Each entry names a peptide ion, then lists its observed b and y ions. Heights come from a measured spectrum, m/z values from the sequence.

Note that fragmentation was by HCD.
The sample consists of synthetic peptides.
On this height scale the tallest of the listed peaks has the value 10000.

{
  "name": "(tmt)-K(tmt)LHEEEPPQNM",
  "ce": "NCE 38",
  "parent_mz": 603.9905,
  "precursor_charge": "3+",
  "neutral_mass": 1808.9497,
  "peak_mz": [150.058, 264.101, 294.218, 350.760, 419.289, 483.810, 489.213, 548.332, 586.265, 587.428, 612.853, 661.379, 700.512, 709.906, 773.935, 837.571, 966.614, 1095.656, 1224.699],
  "intensity": [1200, 1400, 400, 700, 3899, 4399, 300, 6602, 500, 1000, 10000, 5200, 500, 2000, 300, 300, 300, 500, 1000],
  "ann": ["y1", "y2", "b1^2", "b2^2", "b3^2", "b4^2", "y4", "b5^2", "y5", "b1", "b6^2", "b7^2", "b2", "b8^2", "b9^2", "b3", "b4", "b5", "b6"]
}

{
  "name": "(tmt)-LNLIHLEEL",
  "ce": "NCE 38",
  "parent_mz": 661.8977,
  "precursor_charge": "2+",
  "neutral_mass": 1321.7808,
  "peak_mz": [132.102, 261.145, 343.254, 410.766, 457.297, 467.308, 531.829, 570.381, 596.350, 640.330, 683.465, 820.524],
  "intensity": [400, 200, 400, 8799, 1500, 1400, 2400, 5298, 1000, 500, 10000, 1300],
  "ann": ["y1", "y2", "b1", "b5^2", "b2", "b6^2", "b7^2", "b3", "b8^2", "y5", "b4", "b5"]
}

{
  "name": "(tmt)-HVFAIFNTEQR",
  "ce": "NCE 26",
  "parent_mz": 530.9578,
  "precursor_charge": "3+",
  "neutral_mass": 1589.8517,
  "peak_mz": [175.119, 233.652, 267.138, 303.178, 307.187, 324.159, 342.705, 367.229, 397.693, 399.247, 432.220, 454.235, 466.298, 472.781, 529.803, 533.268, 580.327, 613.366, 647.311, 684.403, 794.379, 797.487, 907.463, 944.556, 978.500, 1125.569],
  "intensity": [400, 400, 100, 1100, 3899, 100, 10000, 1801, 1000, 2500, 1000, 400, 3201, 400, 400, 2800, 200, 1801, 6802, 8999, 8999, 4099, 1801, 400, 1500, 100],
  "ann": ["y1", "b2^2", "y4^2", "y2", "b3^2", "y5^2", "b4^2", "b1", "y6^2", "b5^2", "y3", "y7^2", "b2", "b6^2", "b7^2", "y4", "b8^2", "b3", "y5", "b4", "y6", "b5", "y7", "b6", "y8", "y9"]
}